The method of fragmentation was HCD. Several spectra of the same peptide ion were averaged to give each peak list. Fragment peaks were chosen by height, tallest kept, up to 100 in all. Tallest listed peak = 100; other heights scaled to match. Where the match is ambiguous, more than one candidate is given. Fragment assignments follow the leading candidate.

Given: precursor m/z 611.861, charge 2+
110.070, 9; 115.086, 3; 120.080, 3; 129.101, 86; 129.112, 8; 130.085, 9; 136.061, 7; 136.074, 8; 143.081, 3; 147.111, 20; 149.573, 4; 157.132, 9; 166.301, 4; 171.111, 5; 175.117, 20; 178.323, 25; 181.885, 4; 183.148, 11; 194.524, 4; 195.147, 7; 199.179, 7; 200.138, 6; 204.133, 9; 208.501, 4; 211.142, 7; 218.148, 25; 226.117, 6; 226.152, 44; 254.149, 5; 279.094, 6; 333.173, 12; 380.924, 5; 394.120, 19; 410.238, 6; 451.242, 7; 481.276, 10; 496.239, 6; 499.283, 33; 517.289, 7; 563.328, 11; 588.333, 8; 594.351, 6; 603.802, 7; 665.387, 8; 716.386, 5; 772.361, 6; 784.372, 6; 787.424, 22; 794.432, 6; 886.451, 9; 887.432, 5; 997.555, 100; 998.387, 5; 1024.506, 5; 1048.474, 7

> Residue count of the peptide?
Residues: 12.

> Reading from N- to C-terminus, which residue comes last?
Lysine, K.

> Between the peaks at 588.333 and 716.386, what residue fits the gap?
The gap comes to 128.053. The residue that fits is glutamine (Q), residue mass 128.059.

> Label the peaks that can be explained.
147.11: y1, 204.13: y2, 333.17: y3, 517.29: y5, 588.33: y6, 716.39: y7, 787.42: y8, 997.56: y10, 499.28: y10++, 563.33: y11++, 226.15: b2, 129.10: y1-H2O, 130.09: y1-NH3, 183.15: internal PI-CO, 211.14: internal PI, 410.24: internal PIAQ, 481.28: internal PIAQA, 594.35: internal PIAQAL

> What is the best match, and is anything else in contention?
PKPIAQALAEGK
Confidence: 0.99
Other contenders: none found